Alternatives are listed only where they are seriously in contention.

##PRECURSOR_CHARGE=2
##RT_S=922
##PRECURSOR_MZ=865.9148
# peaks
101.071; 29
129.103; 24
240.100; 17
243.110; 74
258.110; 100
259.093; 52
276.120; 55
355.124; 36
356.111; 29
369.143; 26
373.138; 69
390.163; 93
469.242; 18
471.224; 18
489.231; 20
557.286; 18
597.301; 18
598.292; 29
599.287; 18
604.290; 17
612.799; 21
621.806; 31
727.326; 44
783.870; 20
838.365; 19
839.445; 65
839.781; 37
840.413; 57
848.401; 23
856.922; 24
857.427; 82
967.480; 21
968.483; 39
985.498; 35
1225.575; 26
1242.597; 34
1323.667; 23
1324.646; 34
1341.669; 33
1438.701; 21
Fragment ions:
a1 101.071
b2-H2O 240.100
int. NQ 243.110
b2 258.110
y2-NH3 259.093
y2 276.120
y3-NH3 373.138
y3 390.163
b4-H2O 469.242
y4-H2O 471.224
y4 489.231
b9++ 557.286
b5-H2O 597.301
b5-NH3 598.292
b10-H2O++ 612.799
b10++ 621.806
b6-NH3 727.326
b13-NH3++ 783.870
b7-NH3 840.413
b8-H2O 967.480
b8-NH3 968.483
b8 985.498
b10-NH3 1225.575
b10 1242.597
b11-H2O 1323.667
b11-NH3 1324.646
b11 1341.669
b12-NH3 1438.701
Proposed sequence: QETKQEIQQEVNQE
How sure: 0.99
Elemental formula: C70H115N21O30 | Theoretical neutral mass: 1729.8119 Da | Matched intensity: 72% | Backbone bonds with an ion: 6 of 13 | Stretches of unproven order: Q1-E2, T3-Q8, Q13-E14

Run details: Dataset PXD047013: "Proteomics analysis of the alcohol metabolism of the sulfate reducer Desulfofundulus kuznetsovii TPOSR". The biological material was derived from Desulfofundulus sp. TPOSR. The proteins were cleaved with trypsin. Acquisition: HCD on Orbitrap Exploris 480.